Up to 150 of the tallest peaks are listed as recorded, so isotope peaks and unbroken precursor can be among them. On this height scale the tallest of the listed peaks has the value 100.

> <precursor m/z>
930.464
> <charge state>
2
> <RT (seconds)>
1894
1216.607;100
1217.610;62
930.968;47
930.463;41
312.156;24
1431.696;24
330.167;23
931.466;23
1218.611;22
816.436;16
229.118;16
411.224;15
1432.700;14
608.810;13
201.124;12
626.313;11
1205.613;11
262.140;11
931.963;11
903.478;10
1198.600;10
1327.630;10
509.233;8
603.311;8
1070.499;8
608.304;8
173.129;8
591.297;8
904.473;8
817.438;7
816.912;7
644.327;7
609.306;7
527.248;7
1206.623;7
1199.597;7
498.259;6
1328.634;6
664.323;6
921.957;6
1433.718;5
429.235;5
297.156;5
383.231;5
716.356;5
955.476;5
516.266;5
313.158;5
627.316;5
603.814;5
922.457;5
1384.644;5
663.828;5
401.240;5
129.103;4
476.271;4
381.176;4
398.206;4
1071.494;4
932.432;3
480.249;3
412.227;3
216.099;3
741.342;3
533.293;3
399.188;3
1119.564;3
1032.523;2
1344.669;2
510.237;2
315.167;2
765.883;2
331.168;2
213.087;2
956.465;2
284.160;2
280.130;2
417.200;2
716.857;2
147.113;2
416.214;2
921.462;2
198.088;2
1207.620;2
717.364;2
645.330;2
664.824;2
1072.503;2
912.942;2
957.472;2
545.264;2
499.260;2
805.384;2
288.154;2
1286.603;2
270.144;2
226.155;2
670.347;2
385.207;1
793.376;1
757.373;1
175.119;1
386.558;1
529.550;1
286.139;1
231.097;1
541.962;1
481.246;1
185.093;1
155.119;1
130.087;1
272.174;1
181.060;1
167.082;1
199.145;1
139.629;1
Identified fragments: 147.113: y1; 262.140: y2; 476.271: y4; 591.297: y5; 816.436: y7; 903.478: y8; 1032.523: y9; 1119.564: y10; 1216.607: y11; 608.810: y11++; 1344.669: y12; 1431.696: y13; 716.356: y13++; 765.883: y14++; 229.118: b2; 330.167: b3; 429.235: b4; 516.266: b5; 644.327: b6; 1384.644: b13; 129.103: y1-H2O; 130.087: y1-NH3; 1198.600: y11-H2O; 1327.630: y12-NH3; 663.828: y12-H2O++; 664.323: y12-NH3++; 757.373: y14-NH3++; 312.156: b3-H2O; 411.224: b4-H2O; 498.259: b5-H2O; 626.313: b6-H2O; 201.124: a2; 401.240: a4; 921.462: precursor-H2O++; 921.957: precursor-NH3++; 930.463: precursor++; 167.082: int. PS-H2O; 185.093: int. PS; 198.088: int. SQ-H2O; 213.087: int. ET-H2O; 216.099: int. SQ; 226.155: int. PK; 231.097: int. ET; 270.144: int. TVS-H2O; 288.154: int. TVS; 297.156: int. VSQ-H2O; 315.167: int. VSQ; 416.214: int. TVSQ; 417.200: int. ETVS; 313.158: b3-H2O isotope; 331.168: b3 isotope; 412.227: b4-H2O isotope; 499.260: b5-H2O isotope; 609.306: y11++ isotope; 627.316: b6-H2O isotope; 645.330: b6 isotope; 664.824: y12-NH3++ isotope; 716.857: y13++ isotope; 717.364: y13++ 2nd isotope; 817.438: y7 isotope; 904.473: y8 isotope; 922.457: precursor-NH3++ isotope; 930.968: precursor++ isotope; 931.466: precursor++ 2nd isotope; 931.963: precursor++ 3rd isotope; 1199.597: y11-H2O isotope; 1217.610: y11 isotope; 1218.611: y11 2nd isotope; 1328.634: y12-NH3 isotope; 1432.700: y13 isotope
Assignment: VETVSQPSESPKDTIDK - 99%
Mods: none | Chemical formula: C78H130N20O32 | Monoisotopic mass: 1858.9160 Da | Matched intensity: 82% | From protein: Protein SCAF11 (SCAF11, Q99590) | Location: 767-783 | Taxon: Homo sapiens | Neutral mass: 1858.913 Da

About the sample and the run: The sample is from Homo sapiens. Conditions of this sample: treatment: SP1 motif DNA; method: label-free; digestion: trypsin and LysC. Digestion: trypsin. The technique used to fragment the peptides was HCD.